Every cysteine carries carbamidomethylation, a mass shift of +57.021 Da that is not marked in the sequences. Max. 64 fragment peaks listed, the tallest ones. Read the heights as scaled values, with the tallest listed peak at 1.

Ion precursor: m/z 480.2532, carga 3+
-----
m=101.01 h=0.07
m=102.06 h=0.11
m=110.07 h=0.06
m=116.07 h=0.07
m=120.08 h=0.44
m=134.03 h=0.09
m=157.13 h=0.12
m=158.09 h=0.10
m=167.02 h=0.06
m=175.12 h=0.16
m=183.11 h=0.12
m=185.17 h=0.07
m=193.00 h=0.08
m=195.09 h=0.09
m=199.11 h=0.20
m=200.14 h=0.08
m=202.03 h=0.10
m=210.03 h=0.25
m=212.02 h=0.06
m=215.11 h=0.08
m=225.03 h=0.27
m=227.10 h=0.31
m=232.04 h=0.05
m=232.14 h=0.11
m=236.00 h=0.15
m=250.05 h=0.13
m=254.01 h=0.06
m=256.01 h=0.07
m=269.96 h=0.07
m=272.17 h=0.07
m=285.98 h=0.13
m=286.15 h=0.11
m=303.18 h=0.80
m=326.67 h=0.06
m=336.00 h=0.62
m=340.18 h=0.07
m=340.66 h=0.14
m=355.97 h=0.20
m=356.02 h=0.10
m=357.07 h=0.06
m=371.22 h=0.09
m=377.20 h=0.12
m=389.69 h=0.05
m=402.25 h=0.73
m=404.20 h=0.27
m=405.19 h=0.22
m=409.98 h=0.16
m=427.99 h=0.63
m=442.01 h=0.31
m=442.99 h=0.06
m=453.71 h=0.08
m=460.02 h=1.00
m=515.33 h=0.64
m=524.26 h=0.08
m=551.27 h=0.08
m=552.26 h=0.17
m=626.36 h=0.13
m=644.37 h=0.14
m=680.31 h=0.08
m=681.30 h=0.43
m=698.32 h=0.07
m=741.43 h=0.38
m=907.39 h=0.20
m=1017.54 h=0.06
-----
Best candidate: QVGHFEPELVAGR (0.99)
PTMs: none
Formula: C64H99N19O19
Theoretical neutral mass: 1437.7365 Da
Mass error: +0.9 ppm
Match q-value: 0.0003
Fragment matches: 102.06 is immonium E, 110.07 is immonium H, 120.08 is immonium F, 158.09 is y(1)-NH3, 175.12 is y(1), 195.09 is int GH, 199.11 is int EP-CO, 200.14 is a(2), 215.11 is y(2)-NH3, 227.10 is int EP, 232.14 is y(2), 286.15 is y(3)-NH3, 303.18 is y(3), 340.18 is int PEL, 340.66 is b(6)-H2O++, 371.22 is y(7)++, 402.25 is y(4), 404.20 is b(4)-H2O, 405.19 is b(4)-NH3, 453.71 is b(8)-H2O++, 515.33 is y(5), 551.27 is b(5)-H2O, 552.26 is b(5)-NH3, 626.36 is y(6)-H2O, 644.37 is y(6), 680.31 is b(6)-H2O, 681.30 is b(6)-NH3, 698.32 is b(6), 741.43 is y(7), 907.39 is b(8)-NH3, 1017.54 is y(9)

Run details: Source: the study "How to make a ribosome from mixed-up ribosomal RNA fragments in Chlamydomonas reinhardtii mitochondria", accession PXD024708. Sample origin: Chlamydomonas reinhardtii. Cleavage enzyme: trypsin. Mass spectrometer used: Q Exactive.